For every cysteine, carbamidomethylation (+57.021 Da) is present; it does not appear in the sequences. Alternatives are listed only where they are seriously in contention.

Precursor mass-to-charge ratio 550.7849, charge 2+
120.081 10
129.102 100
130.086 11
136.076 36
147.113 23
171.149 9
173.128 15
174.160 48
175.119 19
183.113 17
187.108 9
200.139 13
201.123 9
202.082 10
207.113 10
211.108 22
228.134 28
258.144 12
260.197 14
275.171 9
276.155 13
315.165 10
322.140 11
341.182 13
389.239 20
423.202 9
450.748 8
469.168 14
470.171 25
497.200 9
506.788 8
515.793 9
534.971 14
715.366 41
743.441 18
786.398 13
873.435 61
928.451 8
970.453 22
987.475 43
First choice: INSAYYLEK 0.99
Chemical formula: C51H77N11O16
Mass error: +0.2 ppm
Share of listed intensity explained: 62%
From protein: Proteasome regulatory particle lid subunit (RPN9, A0A1D8PGA6)
Location: 195-203
Order not shown by the fragments: none
Fragment assignments: 129.102 (y1-18); 130.086 (y1-17); 136.076 (imm Y); 147.113 (y1); 200.139 (a2); 202.082 (int NS); 211.108 (b2-17); 228.134 (b2); 258.144 (y2-18); 276.155 (y2); 315.165 (b3); 322.140 (int SAY); 389.239 (y3); 715.366 (y5); 786.398 (y6); 873.435 (y7); 970.453 (y8-17); 987.475 (y8)

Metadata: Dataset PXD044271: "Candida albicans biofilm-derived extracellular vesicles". Biological source: Candida albicans. Biofilm EVs (20 µg protein) lysed in SDS with sonication, TCA precipitated, SP3 bead cleanup, DTT/IAA, Trypsin/Lys-C digestion; nanoLC (PepMap C18) coupled to Q Exactive, data-dependent MS/MS, Mascot search against Swiss-Prot Fungi. The sample: strain: SC5314; material: biofilm-derived extracellular vesicles; medium: RPMI 1640 with HEPES; time: 48 h biofilm growth. Digestion protease: trypsin. Mass spectrometer used: Q Exactive HF.